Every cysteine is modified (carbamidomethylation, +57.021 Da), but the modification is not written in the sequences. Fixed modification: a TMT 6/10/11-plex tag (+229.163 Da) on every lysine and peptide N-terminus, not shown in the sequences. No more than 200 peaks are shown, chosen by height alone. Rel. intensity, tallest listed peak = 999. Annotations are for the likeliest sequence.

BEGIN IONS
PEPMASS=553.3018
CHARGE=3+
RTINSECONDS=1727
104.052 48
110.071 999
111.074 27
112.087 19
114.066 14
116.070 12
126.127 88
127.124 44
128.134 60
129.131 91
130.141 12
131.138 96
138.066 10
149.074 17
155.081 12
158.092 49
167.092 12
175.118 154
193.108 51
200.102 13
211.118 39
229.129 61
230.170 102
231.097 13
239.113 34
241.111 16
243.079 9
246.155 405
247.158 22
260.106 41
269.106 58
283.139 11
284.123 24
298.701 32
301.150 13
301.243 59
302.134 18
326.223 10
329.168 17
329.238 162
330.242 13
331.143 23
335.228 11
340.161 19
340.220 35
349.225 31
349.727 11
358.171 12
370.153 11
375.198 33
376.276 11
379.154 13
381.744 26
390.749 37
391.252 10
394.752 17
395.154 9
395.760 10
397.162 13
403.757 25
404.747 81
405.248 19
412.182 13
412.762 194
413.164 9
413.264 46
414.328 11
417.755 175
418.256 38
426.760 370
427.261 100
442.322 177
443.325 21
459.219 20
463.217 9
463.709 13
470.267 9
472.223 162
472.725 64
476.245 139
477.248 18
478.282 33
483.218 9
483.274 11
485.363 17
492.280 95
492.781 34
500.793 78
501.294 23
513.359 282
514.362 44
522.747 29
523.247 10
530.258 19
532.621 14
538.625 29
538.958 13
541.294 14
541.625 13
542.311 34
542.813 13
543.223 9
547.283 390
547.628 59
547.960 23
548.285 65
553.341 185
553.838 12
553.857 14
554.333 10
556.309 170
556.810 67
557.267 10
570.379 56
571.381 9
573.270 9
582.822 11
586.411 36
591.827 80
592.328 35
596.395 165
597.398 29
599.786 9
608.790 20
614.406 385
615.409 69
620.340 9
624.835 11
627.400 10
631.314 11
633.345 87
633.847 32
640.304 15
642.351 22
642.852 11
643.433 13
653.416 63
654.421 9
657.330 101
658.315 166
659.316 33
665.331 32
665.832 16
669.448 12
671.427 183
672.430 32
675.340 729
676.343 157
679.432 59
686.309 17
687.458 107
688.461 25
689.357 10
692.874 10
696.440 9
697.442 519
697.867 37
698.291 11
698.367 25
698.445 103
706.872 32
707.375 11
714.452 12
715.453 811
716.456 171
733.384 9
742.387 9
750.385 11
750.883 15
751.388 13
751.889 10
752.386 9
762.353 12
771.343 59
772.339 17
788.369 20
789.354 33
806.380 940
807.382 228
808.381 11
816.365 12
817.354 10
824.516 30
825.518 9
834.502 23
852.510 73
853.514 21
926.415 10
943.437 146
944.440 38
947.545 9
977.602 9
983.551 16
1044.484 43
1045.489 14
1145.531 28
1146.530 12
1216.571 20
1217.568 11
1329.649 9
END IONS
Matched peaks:
m/z 175.118: y1
m/z 246.155: y2
m/z 375.198: y3
m/z 476.245: y4
m/z 547.283: y5
m/z 675.340: y6
m/z 806.380: y7
m/z 943.437: y8
m/z 472.223: y8^2+
m/z 1044.484: y9
m/z 522.747: y9^2+
m/z 1145.531: y10
m/z 573.270: y10^2+
m/z 1216.571: y11
m/z 608.790: y11^2+
m/z 1329.649: y12
m/z 665.331: y12^2+
m/z 329.238: b1
m/z 442.322: b2
m/z 513.359: b3
m/z 614.406: b4
m/z 715.453: b5
m/z 852.510: b6
m/z 426.760: b6^2+
m/z 983.551: b7
m/z 492.280: b7^2+
m/z 556.309: b8^2+
m/z 591.827: b9^2+
m/z 642.351: b10^2+
m/z 706.872: b11^2+
m/z 742.387: b12^2+
m/z 158.092: y1-NH3
m/z 229.129: y2-NH3
m/z 358.171: y3-NH3
m/z 459.219: y4-NH3
m/z 530.258: y5-NH3
m/z 657.330: y6-H2O
m/z 658.315: y6-NH3
m/z 329.168: y6-H2O^2+
m/z 788.369: y7-H2O
m/z 789.354: y7-NH3
m/z 926.415: y8-NH3
m/z 463.217: y8-H2O^2+
m/z 463.709: y8-NH3^2+
m/z 599.786: y11-H2O^2+
m/z 596.395: b4-H2O
m/z 697.442: b5-H2O
m/z 834.502: b6-H2O
m/z 417.755: b6-H2O^2+
m/z 483.274: b7-H2O^2+
m/z 582.822: b9-H2O^2+
m/z 633.345: b10-H2O^2+
m/z 697.867: b11-H2O^2+
m/z 733.384: b12-H2O^2+
m/z 301.243: a1
m/z 414.328: a2
m/z 485.363: a3
m/z 586.411: a4
m/z 687.458: a5
m/z 824.516: a6
m/z 547.628: p-NH3^3+
m/z 200.102: internal QA
m/z 211.118: internal TH-CO
m/z 231.097: internal TE
m/z 239.113: internal TH
m/z 241.111: internal HM-CO
m/z 260.106: internal MQ
m/z 269.106: internal HM
m/z 283.139: internal QAT-H2O
m/z 284.123: internal ATE-H2O
m/z 301.150: internal QAT
m/z 302.134: internal ATE
m/z 331.143: internal MQA
m/z 340.161: internal TTH
m/z 370.153: internal THM
m/z 397.162: internal HMQ
m/z 104.052: imm(M)
m/z 110.071: imm(H)
m/z 112.087: imm(R-NH3)
m/z 230.170: intact tag
m/z 126.127: reporter
m/z 127.124: reporter
m/z 128.134: reporter
m/z 129.131: reporter
m/z 130.141: reporter
m/z 131.138: reporter
m/z 111.074: imm(H) M+1
m/z 247.158: y2 M+1
m/z 330.242: b1 M+1
m/z 418.256: b6-H2O^2+ M+1
m/z 427.261: b6^2+ M+1
m/z 443.325: b2 M+1
m/z 472.725: y8^2+ M+1
m/z 477.248: y4 M+1
m/z 492.781: b7^2+ M+1
m/z 514.362: b3 M+1
m/z 523.247: y9^2+ M+1
m/z 547.960: p-NH3^3+ M+1
m/z 548.285: y5 M+1
m/z 556.810: b8^2+ M+1
m/z 592.328: b9^2+ M+1
m/z 597.398: b4-H2O M+1
m/z 615.409: b4 M+1
m/z 633.847: b10-H2O^2+ M+1
m/z 642.852: b10^2+ M+1
m/z 659.316: y6-NH3 M+1
m/z 665.832: y12^2+ M+1
m/z 676.343: y6 M+1
m/z 688.461: a5 M+1
m/z 698.367: b11-H2O^2+ M+1
m/z 707.375: b11^2+ M+1
m/z 716.456: b5 M+1
m/z 807.382: y7 M+1
m/z 808.381: y7 M+2
m/z 825.518: a6 M+1
m/z 853.514: b6 M+1
m/z 944.440: y8 M+1
m/z 1045.489: y9 M+1
m/z 1146.530: y10 M+1
m/z 1217.568: y11 M+1
What it could be: {"VLATTHMQATEAR": 0.99}
Mods: only the fixed ones; Molecular formula: C67[13C]4H121N20[15N]O22S; Monoisotopic mass: 1656.8820 Da; Precursor mass error: +0.9 ppm; Matched intensity: 84%; Bond coverage: 12 of 12; Taxon: Felis catus; Order not shown by the fragments: none

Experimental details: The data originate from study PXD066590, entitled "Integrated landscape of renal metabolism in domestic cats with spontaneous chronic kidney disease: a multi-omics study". Taxonomy: Felis catus. Sample details: material: kidney cortex. Digestion of the proteins employed trypsin. Which instrument? Orbitrap Fusion Lumos.